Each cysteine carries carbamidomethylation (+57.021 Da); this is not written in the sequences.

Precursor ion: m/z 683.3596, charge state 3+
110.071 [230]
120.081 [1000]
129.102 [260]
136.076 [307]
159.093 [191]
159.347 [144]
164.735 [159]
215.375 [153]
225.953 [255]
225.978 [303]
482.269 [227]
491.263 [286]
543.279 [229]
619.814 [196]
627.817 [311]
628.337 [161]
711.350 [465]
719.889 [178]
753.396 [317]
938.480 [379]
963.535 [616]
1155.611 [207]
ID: unidentified
Precursor neutral mass: 2047.057 Da

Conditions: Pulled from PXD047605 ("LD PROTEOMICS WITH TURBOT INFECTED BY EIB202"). Source species: Scophthalmus maximus. Conditions of this sample: material: liver lipid droplets; time: 48 hours post-injection; treatment: PBS injection (control). The sample was digested using trypsin. The fragmentation method was HCD, and the measurements were made on Q Exactive HF.